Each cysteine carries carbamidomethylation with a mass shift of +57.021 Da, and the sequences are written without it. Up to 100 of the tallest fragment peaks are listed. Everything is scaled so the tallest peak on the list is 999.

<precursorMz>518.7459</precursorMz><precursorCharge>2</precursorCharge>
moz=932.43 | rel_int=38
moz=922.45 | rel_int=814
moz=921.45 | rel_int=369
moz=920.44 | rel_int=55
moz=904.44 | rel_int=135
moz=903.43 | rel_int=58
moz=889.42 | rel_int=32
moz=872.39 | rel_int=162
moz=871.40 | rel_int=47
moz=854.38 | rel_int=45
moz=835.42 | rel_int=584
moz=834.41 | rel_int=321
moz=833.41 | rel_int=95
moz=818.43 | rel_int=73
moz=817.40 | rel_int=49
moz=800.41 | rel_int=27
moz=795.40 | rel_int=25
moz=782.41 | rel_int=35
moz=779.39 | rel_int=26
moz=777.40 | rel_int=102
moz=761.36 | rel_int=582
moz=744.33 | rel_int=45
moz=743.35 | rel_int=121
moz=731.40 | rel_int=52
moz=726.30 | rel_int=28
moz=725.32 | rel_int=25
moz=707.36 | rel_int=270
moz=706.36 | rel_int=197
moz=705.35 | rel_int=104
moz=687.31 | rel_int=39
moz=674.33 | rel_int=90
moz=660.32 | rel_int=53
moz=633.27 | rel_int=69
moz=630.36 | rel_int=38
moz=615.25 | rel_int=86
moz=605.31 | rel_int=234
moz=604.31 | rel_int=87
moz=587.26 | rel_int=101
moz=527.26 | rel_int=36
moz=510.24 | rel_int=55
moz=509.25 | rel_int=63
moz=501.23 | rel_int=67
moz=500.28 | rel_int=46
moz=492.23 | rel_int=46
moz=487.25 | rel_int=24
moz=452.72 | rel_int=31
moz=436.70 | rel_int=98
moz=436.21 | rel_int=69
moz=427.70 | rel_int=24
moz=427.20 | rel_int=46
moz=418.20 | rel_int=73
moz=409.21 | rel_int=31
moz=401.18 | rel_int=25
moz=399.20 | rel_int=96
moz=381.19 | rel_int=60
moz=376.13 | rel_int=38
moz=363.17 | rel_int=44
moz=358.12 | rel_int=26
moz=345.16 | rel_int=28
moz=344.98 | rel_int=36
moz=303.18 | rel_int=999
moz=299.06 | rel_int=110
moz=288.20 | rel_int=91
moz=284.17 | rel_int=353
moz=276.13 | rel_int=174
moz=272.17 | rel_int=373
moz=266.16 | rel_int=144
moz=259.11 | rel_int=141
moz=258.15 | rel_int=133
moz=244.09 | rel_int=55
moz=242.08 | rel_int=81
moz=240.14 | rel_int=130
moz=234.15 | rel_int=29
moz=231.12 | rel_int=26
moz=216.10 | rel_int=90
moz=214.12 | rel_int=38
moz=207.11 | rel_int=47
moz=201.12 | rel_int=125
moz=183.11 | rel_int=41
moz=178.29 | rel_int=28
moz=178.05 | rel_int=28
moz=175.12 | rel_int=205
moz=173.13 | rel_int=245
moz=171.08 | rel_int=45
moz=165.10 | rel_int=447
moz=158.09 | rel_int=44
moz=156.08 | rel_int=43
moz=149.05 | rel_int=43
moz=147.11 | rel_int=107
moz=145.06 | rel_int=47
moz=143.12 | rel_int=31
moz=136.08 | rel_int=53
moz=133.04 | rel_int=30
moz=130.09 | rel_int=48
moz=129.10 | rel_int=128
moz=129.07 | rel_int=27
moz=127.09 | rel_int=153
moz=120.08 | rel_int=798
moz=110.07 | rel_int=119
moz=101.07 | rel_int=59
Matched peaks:
y1	147.11
y2	284.17
y3	399.20
y4	527.26
y5	674.33
y6	761.36
y7	889.42
b2	276.13
b3	363.17
b4	510.24
y1-H2O	129.10
y1-NH3	130.09
y2-H2O	266.16
y3-H2O	381.19
y4-H2O	509.25
y6-H2O	743.35
y6-NH3	744.33
y7-H2O	871.40
y7-NH3	872.39
y7-H2O^2	436.21
y7-NH3^2	436.70
b2-NH3	259.11
b3-H2O	345.16
b4-H2O	492.23
imm. Q	101.07
imm. H	110.07
imm. F	120.08
Matches:
1. FQSFQDHK (99%)
Formula: C47H65N13O14
Precursor error: -0.1 ppm
Matched intensity: 30%
Cleavages seen: 7 of 7
Stretches of unproven order: none

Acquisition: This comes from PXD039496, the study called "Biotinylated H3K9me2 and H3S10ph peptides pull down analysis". Sample: Mus musculus. The sample: strain: EGFP-SSC cell line; material: spermatogonial stem cell lysate; treatment: H3S10ph peptide bait; time: 48 h differentiation co-culture; extract: biotin-streptavidin peptide pull-down, on-bead digest. The protease here was trypsin. These spectra were measured on Orbitrap Fusion Lumos. The peak lists were processed by MaxQuant, which moves fragments of known charge to their 1+ m/z.